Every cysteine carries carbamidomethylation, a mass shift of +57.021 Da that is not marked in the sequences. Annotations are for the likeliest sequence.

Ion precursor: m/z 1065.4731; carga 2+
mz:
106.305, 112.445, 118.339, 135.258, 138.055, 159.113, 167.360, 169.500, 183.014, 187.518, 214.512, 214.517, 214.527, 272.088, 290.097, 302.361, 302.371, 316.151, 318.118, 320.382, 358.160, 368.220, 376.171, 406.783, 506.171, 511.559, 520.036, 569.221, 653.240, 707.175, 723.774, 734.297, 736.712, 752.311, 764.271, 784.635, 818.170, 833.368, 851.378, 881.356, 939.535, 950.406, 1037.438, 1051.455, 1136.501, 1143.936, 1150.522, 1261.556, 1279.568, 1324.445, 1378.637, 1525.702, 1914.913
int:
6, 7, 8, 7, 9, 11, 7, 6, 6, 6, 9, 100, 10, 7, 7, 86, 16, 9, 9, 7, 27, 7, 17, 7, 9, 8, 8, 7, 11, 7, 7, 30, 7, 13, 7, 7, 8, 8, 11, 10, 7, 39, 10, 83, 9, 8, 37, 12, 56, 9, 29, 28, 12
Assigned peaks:
m/z 950.406: y8+
m/z 1051.455: y9+ +T
m/z 1150.522: y10+ +V
m/z 1279.568: y11+ +E
m/z 1378.637: y12+ +V
m/z 1525.702: y13+ +F
m/z 752.311: b7+
m/z 851.378: b8+ +V
m/z 1261.556: y11-H2O+
m/z 734.297: b7-H2O+
m/z 833.368: b8-H2O+
m/z 159.113: a2+
m/z 272.088: internal SSD-H2O
m/z 290.097: internal SSD
Putative IDs: {"VSSDSEFVEVTSNSNE(+14.02)EEK": 0.10, "VSSDSEFVEVTSNSNEE(+14.02)EK": 0.10, "VSSDSEFVEVTSNSNEEE(+14.02)K": 0.10}
The peaks do not settle the modification site.
Observed mass: 2128.932 Da

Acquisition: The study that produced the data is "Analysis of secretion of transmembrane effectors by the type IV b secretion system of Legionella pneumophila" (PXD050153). Organism: Legionella pneumophila. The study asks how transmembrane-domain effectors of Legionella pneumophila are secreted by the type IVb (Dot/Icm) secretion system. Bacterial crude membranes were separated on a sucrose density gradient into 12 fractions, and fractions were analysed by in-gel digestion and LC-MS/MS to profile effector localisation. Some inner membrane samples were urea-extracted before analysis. Digestion of the proteins employed trypsin. Acquired on Q Exactive with HCD.